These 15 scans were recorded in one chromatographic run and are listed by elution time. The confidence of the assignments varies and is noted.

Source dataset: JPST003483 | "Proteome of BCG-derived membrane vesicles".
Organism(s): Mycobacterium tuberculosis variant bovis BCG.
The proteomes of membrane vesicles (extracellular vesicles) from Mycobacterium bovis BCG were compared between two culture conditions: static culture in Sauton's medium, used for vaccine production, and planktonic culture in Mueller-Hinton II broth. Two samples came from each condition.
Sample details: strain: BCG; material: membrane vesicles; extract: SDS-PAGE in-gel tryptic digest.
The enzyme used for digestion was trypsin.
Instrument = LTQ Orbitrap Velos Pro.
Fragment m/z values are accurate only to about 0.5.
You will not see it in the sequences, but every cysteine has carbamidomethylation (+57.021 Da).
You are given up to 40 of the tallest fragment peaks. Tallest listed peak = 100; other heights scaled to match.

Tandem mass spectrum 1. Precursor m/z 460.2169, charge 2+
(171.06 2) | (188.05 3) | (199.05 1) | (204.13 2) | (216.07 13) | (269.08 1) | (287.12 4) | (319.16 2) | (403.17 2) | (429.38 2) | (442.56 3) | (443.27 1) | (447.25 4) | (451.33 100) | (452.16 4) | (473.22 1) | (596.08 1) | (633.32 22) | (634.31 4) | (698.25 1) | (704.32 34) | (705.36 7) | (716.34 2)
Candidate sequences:
- NTAWQN(deam)GK (very strong)
Formula: C39H58N12O14 | Error: -0.3 ppm | Matched intensity: 93% | Source protein: Glutamine synthetase (glnA1, P9WN39) | Residues: 251-258
Peak identities: 451.33: precursor-H2O 2+, 704.32: y6, 633.32: y5, 216.07: b2, 705.36: y6 iso1, 447.25: y4, 634.31: y5 iso1, 287.12: b3, 188.05: a2, 204.13: y2, 319.16: y3, 716.34: b6, 199.05: b2-NH3, 698.25: b6-H2O, 473.22: b4

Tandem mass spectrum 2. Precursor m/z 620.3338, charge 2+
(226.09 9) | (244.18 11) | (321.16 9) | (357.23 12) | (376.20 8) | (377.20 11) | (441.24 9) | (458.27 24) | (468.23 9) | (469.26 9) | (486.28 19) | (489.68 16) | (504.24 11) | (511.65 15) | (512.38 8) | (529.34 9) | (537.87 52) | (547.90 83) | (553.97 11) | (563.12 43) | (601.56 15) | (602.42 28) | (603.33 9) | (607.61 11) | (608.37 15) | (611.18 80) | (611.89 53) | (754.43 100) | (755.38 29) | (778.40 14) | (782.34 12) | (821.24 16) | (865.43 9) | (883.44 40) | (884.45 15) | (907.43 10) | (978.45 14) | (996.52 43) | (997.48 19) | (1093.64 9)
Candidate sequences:
- N(deam)KIEPQAPVDK (strong)
Formula: C54H90N14O19 | Error: +1.9 ppm | Matched intensity: 58% | Source protein: Glutamine synthetase (glnA1, P9WN39) | Residues: 393-403
Peak identities: 754.43: y7, 611.18: precursor-H2O 2+, 563.12: y10 2+, 996.52: y9, 883.44: y8, 755.38: y7 iso1, 458.27: y4, 997.48: y9 iso1, 486.28: b4, 884.45: y8 iso1, 978.45: b9, 357.23: b3, 782.34: b7, 244.18: b2, 553.97: y10-H2O 2+, 529.34: y5, 469.26: b4-NH3, 1093.64: b10, 226.09: b2-H2O, 441.24: y4-NH3, 865.43: y8-H2O, 468.23: b4-H2O

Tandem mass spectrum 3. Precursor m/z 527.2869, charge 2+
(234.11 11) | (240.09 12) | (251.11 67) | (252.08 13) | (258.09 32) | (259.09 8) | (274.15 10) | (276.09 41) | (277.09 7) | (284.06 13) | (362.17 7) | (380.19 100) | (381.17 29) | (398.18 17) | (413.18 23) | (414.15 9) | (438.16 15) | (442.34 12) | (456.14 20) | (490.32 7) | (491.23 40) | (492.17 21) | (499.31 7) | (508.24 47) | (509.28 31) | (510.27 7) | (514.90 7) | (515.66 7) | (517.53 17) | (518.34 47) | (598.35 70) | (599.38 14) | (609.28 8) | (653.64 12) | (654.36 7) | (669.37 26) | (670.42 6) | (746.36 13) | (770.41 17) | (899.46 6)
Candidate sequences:
- PGETAPVGAVR (very strong)
Formula: C45H76N14O15 | Error: -2.1 ppm | Matched intensity: 36% | Source protein: 8-oxo-(d)GTP phosphatase (mutT1, P9WIY3) | Residues: 58-68
Peak identities: 598.35: y6, 251.11: y5 2+, 518.34: precursor-H2O 2+, 669.37: y7, 456.14: b5, 770.41: y8, 438.16: b5-H2O, 599.38: y6 iso1, 284.06: b3, 274.15: y2, 670.42: y7 iso1, 899.46: y9

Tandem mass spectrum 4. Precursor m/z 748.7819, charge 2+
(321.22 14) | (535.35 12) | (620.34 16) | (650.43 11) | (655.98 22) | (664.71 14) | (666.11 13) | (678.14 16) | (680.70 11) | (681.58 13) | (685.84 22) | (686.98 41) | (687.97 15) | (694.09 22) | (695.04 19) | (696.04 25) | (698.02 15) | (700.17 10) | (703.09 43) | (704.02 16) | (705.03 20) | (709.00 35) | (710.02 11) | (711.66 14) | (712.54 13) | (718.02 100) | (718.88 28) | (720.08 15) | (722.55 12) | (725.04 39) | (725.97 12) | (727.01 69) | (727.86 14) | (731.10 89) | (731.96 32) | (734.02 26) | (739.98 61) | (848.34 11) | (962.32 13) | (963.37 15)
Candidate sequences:
- YICDNQDTISSK, carrying an iron(III) ion in place of three protons (+52.911 Da) at an undetermined site (very weak)
Peak identities: 739.98: precursor-H2O 2+, 703.09: y6, 704.02: y6 iso1, 321.22: y3, 666.11: b5, 962.32: b7, 535.35: y5

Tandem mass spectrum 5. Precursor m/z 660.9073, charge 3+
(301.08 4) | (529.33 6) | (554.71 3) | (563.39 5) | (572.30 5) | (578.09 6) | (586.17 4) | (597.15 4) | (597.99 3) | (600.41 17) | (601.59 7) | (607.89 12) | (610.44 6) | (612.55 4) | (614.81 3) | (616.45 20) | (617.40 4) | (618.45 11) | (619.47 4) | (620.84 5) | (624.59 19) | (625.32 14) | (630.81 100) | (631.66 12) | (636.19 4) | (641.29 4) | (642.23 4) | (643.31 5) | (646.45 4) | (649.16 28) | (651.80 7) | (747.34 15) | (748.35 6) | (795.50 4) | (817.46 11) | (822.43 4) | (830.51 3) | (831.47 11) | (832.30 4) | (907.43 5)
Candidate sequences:
- CCAADDKEACFAVEGPK, carrying an iron(III) ion in place of three protons (+52.911 Da) at an undetermined site (strong)
Source protein: Albumin (ALB, P02769) | Residues: 581-597
Peak identities: 630.81: b5, 600.41: y6, 747.34: y7, 607.89: y16 3+, 631.66: b5 iso1, 618.45: y11 2+, 601.59: y6 iso1, 748.35: y7 iso1, 529.33: y5, 907.43: y8, 301.08: y3, 795.50: y14 2+

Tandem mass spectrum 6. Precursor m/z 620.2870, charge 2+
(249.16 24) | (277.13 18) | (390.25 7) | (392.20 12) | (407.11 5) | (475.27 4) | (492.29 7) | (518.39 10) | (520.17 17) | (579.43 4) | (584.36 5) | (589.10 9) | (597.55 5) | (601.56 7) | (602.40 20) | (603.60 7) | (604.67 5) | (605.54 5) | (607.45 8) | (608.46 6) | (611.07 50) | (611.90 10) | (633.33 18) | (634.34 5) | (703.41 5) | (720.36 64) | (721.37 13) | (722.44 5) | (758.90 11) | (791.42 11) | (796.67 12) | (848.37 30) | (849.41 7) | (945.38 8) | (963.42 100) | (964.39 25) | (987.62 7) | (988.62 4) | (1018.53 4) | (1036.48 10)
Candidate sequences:
- YLDGASN(deam)GAWGK (strong)
Formula: C55H78N14O19 | Error: +2.2 ppm | Matched intensity: 78% | Source protein: Phosphate-binding protein PstS 2 (pstS2, P9WGT9) | Residues: 200-211
Peak identities: 963.42: y10, 720.36: y7, 611.07: precursor-H2O 2+, 848.37: y9, 964.39: y10 iso1, 249.16: a2, 633.33: y6, 277.13: b2, 520.17: b5, 721.37: y7 iso1, 392.20: b3, 791.42: y8, 1036.48: b10, 518.39: y5, 607.45: b6, 945.38: y10-H2O, 492.29: a5, 390.25: y3, 849.41: y9 iso1, 703.41: y7-NH3, 634.34: y6 iso1, 1018.53: b10-H2O

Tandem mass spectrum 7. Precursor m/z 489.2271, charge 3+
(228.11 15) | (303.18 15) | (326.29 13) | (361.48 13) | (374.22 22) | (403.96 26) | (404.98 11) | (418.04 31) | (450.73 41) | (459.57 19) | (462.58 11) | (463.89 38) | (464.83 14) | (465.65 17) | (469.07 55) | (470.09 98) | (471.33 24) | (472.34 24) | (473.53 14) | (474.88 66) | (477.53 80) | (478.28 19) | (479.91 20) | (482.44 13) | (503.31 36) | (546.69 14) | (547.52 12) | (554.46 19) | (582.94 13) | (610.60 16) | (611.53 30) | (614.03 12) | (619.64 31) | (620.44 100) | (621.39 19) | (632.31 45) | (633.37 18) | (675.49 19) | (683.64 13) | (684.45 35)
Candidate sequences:
- VQIQQAIEEAQR plus an iron(III) ion in place of three protons (+52.911 Da), site not determined (strong)
Source protein: PspA protein (pspA, P9WHP5) | Residues: 28-39
Peak identities: 503.31: y4, 619.64: y10 2+, 374.22: y3, 228.11: b2, 303.18: y2, 546.69: b9 2+, 482.44: b8 2+

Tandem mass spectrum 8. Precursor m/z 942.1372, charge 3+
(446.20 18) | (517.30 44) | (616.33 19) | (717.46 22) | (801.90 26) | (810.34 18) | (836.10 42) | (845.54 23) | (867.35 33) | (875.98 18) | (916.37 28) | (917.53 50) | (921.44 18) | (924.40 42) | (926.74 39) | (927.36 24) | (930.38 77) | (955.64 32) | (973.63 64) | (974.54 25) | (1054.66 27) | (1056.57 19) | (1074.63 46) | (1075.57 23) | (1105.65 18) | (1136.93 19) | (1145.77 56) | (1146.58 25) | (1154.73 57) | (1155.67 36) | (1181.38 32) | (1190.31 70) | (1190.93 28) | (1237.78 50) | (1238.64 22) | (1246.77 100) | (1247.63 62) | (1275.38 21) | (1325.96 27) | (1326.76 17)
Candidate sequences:
- ACEDKPDYLIE(me)TSTLTGAQTVALGTR (very weak)
- ACE(me)DKPDYLIETSTLTGAQTVALGTR (very weak)
Peak identities for the leading candidate: 1246.77: b23 2+, 1190.31: b22 2+, 973.63: y10, 1154.73: b21 2+, 1145.77: b21-H2O 2+, 1237.78: b23-H2O 2+, 917.53: b16-H2O 2+, 1074.63: y11, 517.30: y5, 926.74: b16 2+, 867.35: y17 2+, 916.37: y9, 1325.96: b25 2+, 1054.66: b19 2+, 801.90: y16-NH3 2+ or y16-H2O 2+, 974.54: y10 iso1, 1075.57: y11 iso1, 845.54: y8, 717.46: y7, 1275.38: b24 2+, 1056.57: y11-H2O, 616.33: y6, 446.20: y4, 875.98: b15 2+, 810.34: y16 2+ or b14-H2O 2+

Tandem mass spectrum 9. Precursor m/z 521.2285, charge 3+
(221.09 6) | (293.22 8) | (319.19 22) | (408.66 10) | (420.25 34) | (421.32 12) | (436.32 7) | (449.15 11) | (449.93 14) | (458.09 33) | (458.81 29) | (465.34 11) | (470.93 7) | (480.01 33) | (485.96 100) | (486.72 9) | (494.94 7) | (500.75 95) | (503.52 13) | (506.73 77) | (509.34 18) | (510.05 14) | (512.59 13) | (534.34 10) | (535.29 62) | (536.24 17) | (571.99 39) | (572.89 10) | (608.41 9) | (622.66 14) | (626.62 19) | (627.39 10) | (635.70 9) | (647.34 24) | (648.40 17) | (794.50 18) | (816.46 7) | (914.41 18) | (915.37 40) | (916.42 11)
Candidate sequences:
- YEQILDVIDTGSR + an iron(III) ion in place of three protons (+52.911 Da) (site open) (strong)
Peak identities: 535.29: y5, 915.37: y8, 571.99: b9 2+, 420.25: y4, 458.09: y8 2+ or b7 2+, 647.34: b5, 319.19: y3, 914.41: b7, 536.24: y5 iso1, 421.32: y4 iso1, 916.42: y8 iso1, 534.34: b4, 635.70: y11 2+, 293.22: b2

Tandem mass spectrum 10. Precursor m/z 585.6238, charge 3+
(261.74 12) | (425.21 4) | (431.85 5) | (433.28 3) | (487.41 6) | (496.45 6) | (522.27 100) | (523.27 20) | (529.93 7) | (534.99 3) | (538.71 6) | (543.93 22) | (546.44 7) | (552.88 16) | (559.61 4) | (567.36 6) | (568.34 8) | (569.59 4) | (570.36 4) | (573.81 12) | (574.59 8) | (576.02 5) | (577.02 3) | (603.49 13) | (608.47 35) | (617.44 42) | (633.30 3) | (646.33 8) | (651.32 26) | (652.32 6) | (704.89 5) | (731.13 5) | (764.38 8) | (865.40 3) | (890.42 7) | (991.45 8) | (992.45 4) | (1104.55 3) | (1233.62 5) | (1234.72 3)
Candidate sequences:
- FFVHDPFTLEPYSR (very strong)
Formula: C85H115N19O22 | Error: +1.8 ppm | Matched intensity: 78% | Source protein: Glutamine synthetase (glnA1, P9WN39) | Residues: 93-106
Peak identities: 522.27: y4, 617.44: b10 2+, 608.47: b10-H2O 2+, 651.32: y5, 543.93: b9-H2O 2+, 523.27: y4 iso1, 552.88: b9 2+, 261.74: y4 2+, 764.38: y6, 646.33: b5, 991.45: b8, 546.44: y9-H2O 2+, 890.42: b7, 652.32: y5 iso1, 496.45: b8 2+, 731.13: y12 2+, 1233.62: b10, 992.45: b8 iso1, 425.21: y3, 1234.72: b10 iso1, 433.28: y7 2+, 1104.55: b9, 865.40: y7, 633.30: y5-H2O

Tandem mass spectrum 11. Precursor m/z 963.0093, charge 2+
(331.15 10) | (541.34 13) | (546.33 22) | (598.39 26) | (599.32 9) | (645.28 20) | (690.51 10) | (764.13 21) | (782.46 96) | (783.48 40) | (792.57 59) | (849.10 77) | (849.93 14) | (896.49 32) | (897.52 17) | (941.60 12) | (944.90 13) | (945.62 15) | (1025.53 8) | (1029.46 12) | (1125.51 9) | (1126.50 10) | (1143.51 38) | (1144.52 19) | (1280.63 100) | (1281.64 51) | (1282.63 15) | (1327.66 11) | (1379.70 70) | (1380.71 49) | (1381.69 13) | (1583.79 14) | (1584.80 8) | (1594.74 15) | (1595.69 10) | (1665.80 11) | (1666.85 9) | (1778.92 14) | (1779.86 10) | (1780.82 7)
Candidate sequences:
- DLLGFVDGT(-h2o)ENPSGPIAIK (weak)
- DLLGFVD(-h2o)GTENPSGPIAIK (very weak)
Source protein: Dye-decolorizing peroxidase (dyp, I6Y4U9) | Residues: 143-161
Peak identities for the leading candidate: 1280.63: y13, 782.46: y8, 849.10: y17 2+, 1379.70: y14, 792.57: y16 2+, 1281.64: y13 iso1, 1380.71: y14 iso1, 783.48: y8 iso1, 1143.51: b11, 896.49: y9, 598.39: y6, 546.33: b5, 764.13: y15 2+, 645.28: b6, 1144.52: b11 iso1, 897.52: y9 iso1, 1594.74: b16, 1583.79: y16, 1778.92: b18, 541.34: y5, 1029.46: b10, 1665.80: b17, 1327.66: b13, 1126.50: b11-NH3, 1595.69: b16 iso1, 690.51: y14 2+, 1779.86: b18 iso1, 331.15: y3, 599.32: y6 iso1, 1666.85: b17 iso1, 1125.51: b11-H2O, 1584.80: y16 iso1, 1025.53: y10

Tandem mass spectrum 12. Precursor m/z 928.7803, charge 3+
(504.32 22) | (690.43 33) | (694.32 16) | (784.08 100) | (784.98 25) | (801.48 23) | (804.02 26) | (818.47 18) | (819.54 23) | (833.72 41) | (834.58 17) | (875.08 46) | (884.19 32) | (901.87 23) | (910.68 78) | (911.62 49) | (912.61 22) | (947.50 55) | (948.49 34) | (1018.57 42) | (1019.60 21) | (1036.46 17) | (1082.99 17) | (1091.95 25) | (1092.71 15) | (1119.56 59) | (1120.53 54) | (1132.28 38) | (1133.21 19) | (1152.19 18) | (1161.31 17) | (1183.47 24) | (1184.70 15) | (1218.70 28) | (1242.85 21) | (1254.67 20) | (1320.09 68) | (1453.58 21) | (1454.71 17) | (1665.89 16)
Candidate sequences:
- ATEYNN(deam)AAEAFAAQLVTAEQSVEDLK (weak)
- ATEYN(deam)NAAEAFAAQLVTAEQSVEDLK (weak)
Source protein: PspA protein (pspA, P9WHP5) | Residues: 95-120
Peak identities for the leading candidate: 784.08: b15 2+, 910.68: y17 2+, 1320.09: b25 2+, 1119.56: y10, 947.50: y8, 875.08: y16 2+, 1018.57: y9, 833.72: b16 2+, 1132.28: b22-H2O 2+, 948.49: y8 iso1, 690.43: y6, 884.19: b17 2+, 1218.70: y11, 1091.95: b21 2+, 1183.47: b11, 801.48: y15 2+ or y7-NH3, 504.32: y4, 1453.58: b14, 1019.60: y9 iso1, 818.47: y7, 1454.71: b14 iso1, 1082.99: b21-H2O 2+ or b21-NH3 2+, 1036.46: b10, 694.32: b6, 1665.89: b16

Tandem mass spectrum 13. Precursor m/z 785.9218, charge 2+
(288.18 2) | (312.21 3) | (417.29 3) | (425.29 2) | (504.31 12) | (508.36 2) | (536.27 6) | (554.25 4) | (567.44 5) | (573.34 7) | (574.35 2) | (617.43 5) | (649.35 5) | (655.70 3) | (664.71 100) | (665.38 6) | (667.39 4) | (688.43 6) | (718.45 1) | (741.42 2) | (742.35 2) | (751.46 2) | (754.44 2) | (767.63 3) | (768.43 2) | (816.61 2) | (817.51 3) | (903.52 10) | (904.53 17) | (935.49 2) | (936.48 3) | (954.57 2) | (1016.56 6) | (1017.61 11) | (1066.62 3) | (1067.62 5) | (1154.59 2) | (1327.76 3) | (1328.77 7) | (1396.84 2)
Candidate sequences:
- EIPDVISQ(deam)ALSELR (very strong)
Formula: C68H115N17O25 | Error: +2.6 ppm | Matched intensity: 76% | Source protein: Type 1 encapsulin shell protein (enc, I6WZG6) | Residues: 148-161
Peak identities: 664.71: y12 2+, 904.53: y8, 504.31: y4, 1017.61: y9, 1328.77: y12, 688.43: y6, 536.27: b5-H2O, 649.35: b6-H2O, 617.43: y5, 1067.62: b10, 667.39: b6, 554.25: b5, 417.29: y3, 936.48: b9-H2O, 817.51: y7, 312.21: a3, 954.57: b9, 1154.59: b11, 288.18: y2, 1396.84: b13, 754.44: b7

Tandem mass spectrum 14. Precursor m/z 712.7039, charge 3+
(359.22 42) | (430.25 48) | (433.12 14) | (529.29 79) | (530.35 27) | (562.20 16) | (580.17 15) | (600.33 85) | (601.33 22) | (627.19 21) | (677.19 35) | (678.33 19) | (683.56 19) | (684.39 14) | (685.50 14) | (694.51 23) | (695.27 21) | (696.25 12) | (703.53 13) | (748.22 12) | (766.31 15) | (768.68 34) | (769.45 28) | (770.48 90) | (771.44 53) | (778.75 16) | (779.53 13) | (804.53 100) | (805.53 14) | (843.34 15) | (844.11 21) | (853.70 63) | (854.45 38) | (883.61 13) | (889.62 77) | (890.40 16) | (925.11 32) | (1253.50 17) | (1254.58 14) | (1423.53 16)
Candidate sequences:
- ESYAEN(deam)ASLTDALGIAVAALR (strong)
Formula: C92H150N24O34 | Error: +7.1 ppm | Matched intensity: 81% | Source protein: Proteasome subunit alpha (prcA_1, A0A5R1Z469) | Residues: 169-189
Peak identities: 804.53: b16 2+, 770.48: y8, 600.33: y6, 529.29: y5, 889.62: b18 2+, 853.70: b17 2+, 771.44: y8 iso1, 430.25: y4, 359.22: y3, 677.19: b6-H2O, 768.68: b15 2+, 925.11: b19 2+, 530.35: y5 iso1, 601.33: y6 iso1, 627.19: b12 2+, 678.33: b6-H2O iso1, 1253.50: b12, 1423.53: b14, 778.75: y16 2+, 562.20: b5-H2O, 843.34: y17 2+, 580.17: b5, 766.31: b7, 1254.58: b12 iso1, 433.12: b4-H2O, 703.53: b14-H2O 2+, 883.61: y9, 748.22: b7-H2O

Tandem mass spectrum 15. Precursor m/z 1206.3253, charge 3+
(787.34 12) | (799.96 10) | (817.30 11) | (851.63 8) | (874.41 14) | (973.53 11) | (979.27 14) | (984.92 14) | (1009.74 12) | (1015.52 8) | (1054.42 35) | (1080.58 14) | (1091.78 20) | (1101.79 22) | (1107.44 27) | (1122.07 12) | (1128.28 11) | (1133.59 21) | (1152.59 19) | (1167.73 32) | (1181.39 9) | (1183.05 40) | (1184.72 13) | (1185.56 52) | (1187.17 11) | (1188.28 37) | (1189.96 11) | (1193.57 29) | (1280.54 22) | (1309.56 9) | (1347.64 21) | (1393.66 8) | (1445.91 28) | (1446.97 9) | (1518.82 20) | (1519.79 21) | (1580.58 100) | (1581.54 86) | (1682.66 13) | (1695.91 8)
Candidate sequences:
- TGLALPGDPVVQLVSADVDQVVLAQDGVAHGFTVAR isolated at M+2 (weak)
Peak identities: 1580.58: y31 2+, 1445.91: y28 2+, 1519.79: b16 iso1, 1347.64: y26 2+, 1091.78: y32 3+, 1518.82: b16, 787.34: y7, 1128.28: y22 2+, 1015.52: y30-H2O 3+